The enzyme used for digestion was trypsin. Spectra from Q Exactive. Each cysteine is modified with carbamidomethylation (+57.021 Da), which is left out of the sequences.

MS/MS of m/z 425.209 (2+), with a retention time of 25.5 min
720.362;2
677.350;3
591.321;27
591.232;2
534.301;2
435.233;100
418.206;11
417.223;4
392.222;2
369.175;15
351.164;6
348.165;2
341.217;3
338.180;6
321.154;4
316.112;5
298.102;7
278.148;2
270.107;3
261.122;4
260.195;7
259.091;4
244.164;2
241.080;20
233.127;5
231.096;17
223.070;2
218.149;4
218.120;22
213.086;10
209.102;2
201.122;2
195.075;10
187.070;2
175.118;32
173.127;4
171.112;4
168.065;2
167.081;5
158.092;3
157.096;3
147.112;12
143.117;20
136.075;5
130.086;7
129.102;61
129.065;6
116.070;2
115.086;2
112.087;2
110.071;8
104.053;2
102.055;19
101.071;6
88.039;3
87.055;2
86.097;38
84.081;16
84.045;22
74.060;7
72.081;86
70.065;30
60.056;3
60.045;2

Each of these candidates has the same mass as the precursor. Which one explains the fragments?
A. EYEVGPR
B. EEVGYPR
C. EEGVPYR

C fits best. The matched b and y ions number 2 for A, 5 for B and 8 for C.

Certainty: 99%
Matched peaks:
y1 175.12
y2 338.18
y3 435.23
y4 534.30
y5 591.32
y6 720.36
b2 259.09
b3 316.11
y1-NH3 158.09
y2-NH3 321.15
y3-H2O 417.22
y3-NH3 418.21
b2-H2O 241.08
b3-H2O 298.10
a1 102.06
a2 231.10
internal-GV-CO 129.10
internal-GV 157.10
internal-EG 187.07
internal-PY-CO 233.13
internal-PY 261.12
Imm-P 70.07
Imm-V 72.08
Imm-E-H2O 84.05
Imm-R-NH3 112.09
Imm-Y 136.08